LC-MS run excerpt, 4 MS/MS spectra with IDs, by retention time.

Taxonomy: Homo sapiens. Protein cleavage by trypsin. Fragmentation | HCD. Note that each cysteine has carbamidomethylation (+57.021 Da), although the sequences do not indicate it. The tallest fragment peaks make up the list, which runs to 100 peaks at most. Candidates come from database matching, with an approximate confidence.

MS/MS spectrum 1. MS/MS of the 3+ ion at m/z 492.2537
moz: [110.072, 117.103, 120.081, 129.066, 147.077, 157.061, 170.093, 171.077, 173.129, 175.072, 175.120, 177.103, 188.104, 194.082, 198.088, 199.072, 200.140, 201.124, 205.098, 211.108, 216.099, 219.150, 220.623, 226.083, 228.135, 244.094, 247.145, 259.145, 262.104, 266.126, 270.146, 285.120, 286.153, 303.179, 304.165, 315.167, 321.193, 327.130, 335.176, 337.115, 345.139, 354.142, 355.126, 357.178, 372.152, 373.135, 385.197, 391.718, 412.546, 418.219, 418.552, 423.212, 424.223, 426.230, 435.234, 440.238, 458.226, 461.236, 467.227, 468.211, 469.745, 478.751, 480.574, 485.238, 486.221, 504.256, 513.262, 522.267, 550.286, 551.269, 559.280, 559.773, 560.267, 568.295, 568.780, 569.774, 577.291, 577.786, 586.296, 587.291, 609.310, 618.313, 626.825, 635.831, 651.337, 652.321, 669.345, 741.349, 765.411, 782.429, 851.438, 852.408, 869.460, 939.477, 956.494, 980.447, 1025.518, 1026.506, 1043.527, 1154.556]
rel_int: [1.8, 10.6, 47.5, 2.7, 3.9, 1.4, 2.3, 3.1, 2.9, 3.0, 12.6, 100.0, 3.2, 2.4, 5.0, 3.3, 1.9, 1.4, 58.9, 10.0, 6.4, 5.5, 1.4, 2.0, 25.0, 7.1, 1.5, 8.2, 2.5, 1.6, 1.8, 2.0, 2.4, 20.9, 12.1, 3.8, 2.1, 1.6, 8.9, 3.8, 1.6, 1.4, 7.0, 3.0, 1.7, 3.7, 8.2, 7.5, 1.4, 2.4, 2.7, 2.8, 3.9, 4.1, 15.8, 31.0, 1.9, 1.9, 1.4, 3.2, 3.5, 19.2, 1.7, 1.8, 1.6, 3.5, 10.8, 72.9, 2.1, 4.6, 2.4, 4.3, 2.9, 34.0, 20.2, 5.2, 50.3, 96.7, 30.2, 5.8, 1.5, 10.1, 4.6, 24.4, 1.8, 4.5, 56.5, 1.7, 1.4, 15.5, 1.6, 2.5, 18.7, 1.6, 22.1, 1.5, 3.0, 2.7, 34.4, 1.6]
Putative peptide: GFVQSSSLTQHQR - 99%
Modifications: none; Theoretical neutral mass: 1473.7324 Da; Mass error: +4.6 ppm; Matched intensity: 85%
Assigned peaks:
y1: 175.120
y2: 303.179
y3: 440.238
y3^2: 220.623
y4: 568.295
y5: 669.345
y5^2: 335.176
y6: 782.429
y6^2: 391.718
y7: 869.460
y7^2: 435.234
y8: 956.494
y8^2: 478.751
y9: 1043.527
y9^2: 522.267
y10^2: 586.296
y11^2: 635.831
y11^3: 424.223
b2: 205.098
b3: 304.165
y3-NH3: 423.212
y4-H2O: 550.286
y4-NH3: 551.269
y5-H2O: 651.337
y5-NH3: 652.321
y7-H2O^2: 426.230
y8-H2O^2: 469.745
y9-H2O: 1025.518
y9-NH3: 1026.506
y9-H2O^2: 513.262
y10-H2O^2: 577.291
y11-H2O^2: 626.825
b3-H2O: 286.153
b11-H2O: 1154.556
b11-H2O^2: 577.786
a2: 177.103
internal SS-CO: 147.077
internal SS-H2O: 157.061
internal SL-CO: 173.129
internal SS: 175.072
internal QS-CO: 188.104
internal QS-H2O: 198.088
internal VQ-CO: 200.140
internal SL: 201.124
internal QS: 216.099
internal FV-CO: 219.150
internal VQ: 228.135
internal SSS-H2O: 244.094
internal FV: 247.145
internal SSS: 262.104
internal QH: 266.126
internal VQS: 315.167
imm(H): 110.072
imm(F): 120.081

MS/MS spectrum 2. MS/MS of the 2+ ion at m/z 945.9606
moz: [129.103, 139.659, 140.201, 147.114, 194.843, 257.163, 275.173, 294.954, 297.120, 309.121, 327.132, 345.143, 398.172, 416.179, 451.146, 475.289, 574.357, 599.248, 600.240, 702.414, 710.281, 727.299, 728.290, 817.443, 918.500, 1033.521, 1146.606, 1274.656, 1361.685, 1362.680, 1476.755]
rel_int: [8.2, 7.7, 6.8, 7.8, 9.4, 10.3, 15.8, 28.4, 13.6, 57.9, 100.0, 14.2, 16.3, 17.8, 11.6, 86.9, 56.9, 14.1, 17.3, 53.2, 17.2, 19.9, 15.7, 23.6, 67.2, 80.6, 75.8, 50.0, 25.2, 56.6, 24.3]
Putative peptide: ESQANSGALDTN[Deamidated]QVSLQK - 85%; else ESQANSGALDTNQ[Deamidated]VSLQK - 15%
Too few site-determining ions to place the modification firmly.
Modifications: deamidation on N12; Theoretical neutral mass: 1889.8967 Da; Mass error: +5.3 ppm; Matched intensity: 75%
Assigned peaks, taking the likeliest candidate:
y1: 147.114
y2: 275.173
y4: 475.289
y5: 574.357
y6: 702.414
y7: 817.443
y8: 918.500
y9: 1033.521
y10: 1146.606
y12: 1274.656
y13: 1361.685
b3: 345.143
b4: 416.179
y1-H2O: 129.103
y2-H2O: 257.163
b3-H2O: 327.132
b4-H2O: 398.172
b6-H2O: 599.248
b8-H2O: 727.299
b8-NH3: 728.290

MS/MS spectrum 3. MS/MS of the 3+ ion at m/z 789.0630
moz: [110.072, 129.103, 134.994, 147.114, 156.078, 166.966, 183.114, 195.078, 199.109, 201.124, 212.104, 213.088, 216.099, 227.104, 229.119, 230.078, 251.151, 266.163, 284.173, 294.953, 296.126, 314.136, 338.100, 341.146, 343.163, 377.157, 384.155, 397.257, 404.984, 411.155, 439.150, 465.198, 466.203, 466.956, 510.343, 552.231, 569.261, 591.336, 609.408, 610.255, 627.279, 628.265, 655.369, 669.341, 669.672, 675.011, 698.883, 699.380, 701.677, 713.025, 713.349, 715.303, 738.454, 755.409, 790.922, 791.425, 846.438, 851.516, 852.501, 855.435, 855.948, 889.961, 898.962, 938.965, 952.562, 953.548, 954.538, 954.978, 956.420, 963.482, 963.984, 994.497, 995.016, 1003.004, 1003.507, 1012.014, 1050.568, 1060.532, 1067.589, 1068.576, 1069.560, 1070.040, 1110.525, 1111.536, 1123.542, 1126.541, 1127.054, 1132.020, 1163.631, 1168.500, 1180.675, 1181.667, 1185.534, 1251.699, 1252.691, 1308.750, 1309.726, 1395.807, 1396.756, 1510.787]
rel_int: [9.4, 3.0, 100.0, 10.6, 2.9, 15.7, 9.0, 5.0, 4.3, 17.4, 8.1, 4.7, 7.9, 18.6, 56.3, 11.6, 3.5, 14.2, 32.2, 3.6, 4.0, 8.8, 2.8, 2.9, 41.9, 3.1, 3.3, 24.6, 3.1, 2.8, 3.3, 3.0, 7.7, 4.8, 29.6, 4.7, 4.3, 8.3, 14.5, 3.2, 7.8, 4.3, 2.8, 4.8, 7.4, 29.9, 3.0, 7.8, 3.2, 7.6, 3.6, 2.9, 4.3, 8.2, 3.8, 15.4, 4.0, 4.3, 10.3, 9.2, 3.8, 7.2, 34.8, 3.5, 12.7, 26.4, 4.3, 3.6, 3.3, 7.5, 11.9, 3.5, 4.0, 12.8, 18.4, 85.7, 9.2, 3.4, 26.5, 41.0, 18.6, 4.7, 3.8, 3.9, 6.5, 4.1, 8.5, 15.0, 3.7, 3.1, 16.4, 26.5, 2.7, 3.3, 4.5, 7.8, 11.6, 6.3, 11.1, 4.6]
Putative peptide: IDNPESQANSGALDTNQ[Deamidated]VLLHK - 95%
Modifications: deamidation on Q17; Theoretical neutral mass: 2364.1557 Da; Mass error: +4.8 ppm; Matched intensity: 66%
Assigned peaks:
y1: 147.114
y2: 284.173
y3: 397.257
y4: 510.343
y5: 609.408
y6: 738.454
y7: 852.501
y8: 953.548
y9: 1068.576
y10: 1181.667
y10^2: 591.336
y11: 1252.691
y12: 1309.726
y12^2: 655.369
y13: 1396.756
y13^2: 698.883
y14: 1510.787
y15^2: 791.425
y16^2: 855.435
y17^2: 898.962
y18^2: 963.482
y19^2: 1012.014
y19^3: 675.011
y20^3: 713.025
y21^2: 1126.541
b2: 229.119
b3: 343.163
b5: 569.261
y1-H2O: 129.103
y2-H2O: 266.163
y9-H2O: 1050.568
y10-H2O: 1163.631
y16-H2O^2: 846.438
y17-H2O^2: 889.961
y18-NH3^2: 954.978
y19-H2O^2: 1003.004
y19-NH3^2: 1003.507
y20-NH3^2: 1060.532
b5-NH3: 552.231
a2: 201.124
internal PE-CO: 199.109
internal NP: 212.104
internal SQ: 216.099
internal PE: 227.104
internal DN: 230.078
internal LH: 251.151
internal PES-H2O: 296.126
internal PES: 314.136
internal NPE: 341.146
internal PESQAN: 627.279
imm(H): 110.072
y18^2 13C: 963.984

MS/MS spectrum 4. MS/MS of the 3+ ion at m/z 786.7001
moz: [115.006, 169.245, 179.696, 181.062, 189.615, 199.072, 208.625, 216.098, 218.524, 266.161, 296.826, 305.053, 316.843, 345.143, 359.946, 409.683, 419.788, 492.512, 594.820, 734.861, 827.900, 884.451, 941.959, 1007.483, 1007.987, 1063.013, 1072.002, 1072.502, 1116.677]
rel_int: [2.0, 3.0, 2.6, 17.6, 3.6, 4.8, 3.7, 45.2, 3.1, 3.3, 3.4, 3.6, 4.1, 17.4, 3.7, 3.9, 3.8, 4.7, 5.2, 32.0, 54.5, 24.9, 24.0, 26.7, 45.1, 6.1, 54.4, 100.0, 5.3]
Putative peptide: SQEMDLWSTATYTSSQNRPR - 90%
Modifications: none; Theoretical neutral mass: 2357.0706 Da; Mass error: +3.3 ppm; Matched intensity: 85%
Assigned peaks:
y13^2: 734.861
y14^2: 827.900
y15^2: 884.451
y16^2: 941.959
y17^2: 1007.483
y18^2: 1072.002
b2: 216.098
b3: 345.143
y18-H2O^2: 1063.013
b2-NH3: 199.072
y17^2 13C: 1007.987
y18^2 13C: 1072.502